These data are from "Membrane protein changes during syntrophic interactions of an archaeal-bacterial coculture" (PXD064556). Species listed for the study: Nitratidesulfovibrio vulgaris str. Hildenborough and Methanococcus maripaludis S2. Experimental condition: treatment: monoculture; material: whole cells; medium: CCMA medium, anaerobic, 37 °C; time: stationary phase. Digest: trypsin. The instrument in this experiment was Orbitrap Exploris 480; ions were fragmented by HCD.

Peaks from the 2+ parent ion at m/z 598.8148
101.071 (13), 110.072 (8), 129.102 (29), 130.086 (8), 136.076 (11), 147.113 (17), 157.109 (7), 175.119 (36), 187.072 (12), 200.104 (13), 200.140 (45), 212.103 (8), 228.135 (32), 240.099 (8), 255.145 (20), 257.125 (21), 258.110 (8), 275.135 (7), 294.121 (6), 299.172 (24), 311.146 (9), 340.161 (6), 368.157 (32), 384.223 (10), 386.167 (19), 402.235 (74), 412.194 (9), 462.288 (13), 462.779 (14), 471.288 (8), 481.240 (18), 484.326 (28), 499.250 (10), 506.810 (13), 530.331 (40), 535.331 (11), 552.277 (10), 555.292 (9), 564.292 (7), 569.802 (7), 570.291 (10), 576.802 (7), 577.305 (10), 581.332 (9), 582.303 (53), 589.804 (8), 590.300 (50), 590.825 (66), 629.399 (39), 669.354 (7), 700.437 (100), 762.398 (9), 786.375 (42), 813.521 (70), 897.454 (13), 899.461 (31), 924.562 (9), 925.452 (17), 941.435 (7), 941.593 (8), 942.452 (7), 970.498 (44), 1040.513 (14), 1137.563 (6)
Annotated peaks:
m/z 590.30: prec-NH3++
m/z 175.12: y1
m/z 255.15: y2-NH3
m/z 925.45: b9
m/z 1040.51: y10
m/z 897.45: a9
m/z 136.08: imm. Y
m/z 412.19: y8-NH3++
m/z 762.40: b8
m/z 589.80: prec-H2O++
m/z 157.11: y1-H2O
m/z 941.44: y9
Likeliest peptide: RVTAGYGGYPR
Conf.: very likely
Chemical formula: C53H81N17O15 | Precursor error: +4.4 ppm | Backbone bonds with an ion: 5 of 10 | Source protein: Large ribosomal subunit protein eL42 (rpl44e, Q6LWK0) | Protein's organism: Methanococcus maripaludis | Precursor neutral mass: 1195.615 Da